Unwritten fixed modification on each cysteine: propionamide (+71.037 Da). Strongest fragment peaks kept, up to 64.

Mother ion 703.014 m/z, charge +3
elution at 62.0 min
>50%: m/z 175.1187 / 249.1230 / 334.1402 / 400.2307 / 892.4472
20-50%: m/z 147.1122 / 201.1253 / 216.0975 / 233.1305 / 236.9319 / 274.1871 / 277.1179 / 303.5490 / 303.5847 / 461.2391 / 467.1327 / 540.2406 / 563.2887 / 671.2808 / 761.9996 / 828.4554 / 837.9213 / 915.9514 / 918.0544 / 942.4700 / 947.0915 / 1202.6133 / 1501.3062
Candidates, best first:
1) FEGVSQEQFIEHLYPQR: 99%
Calculated monoisotopic mass: 2106.0171 Da
Backbone bonds with an ion: 8 of 16
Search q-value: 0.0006
Protein match: tRNA wybutosine-synthesizing protein 5 (TYW5, F1MKS9)
Position in protein: 11-27
Protein's organism: Bos taurus
Fragment assignments: 249.1230 [a2] | 400.2307 [y3] | 175.1187 [y1] | 334.1402 [b3] | 915.9514 [y15++] | 837.9213 [y13++] | 1202.6133 [y9] | 277.1179 [b2] | 563.2887 [y4] | 942.4700 [y7] | 216.0975 [SQ internal]

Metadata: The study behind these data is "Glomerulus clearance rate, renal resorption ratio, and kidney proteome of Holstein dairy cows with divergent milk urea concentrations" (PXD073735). Organism: Bos taurus. Proteins were proteolysed with trypsin. The instrument was Q Exactive HF.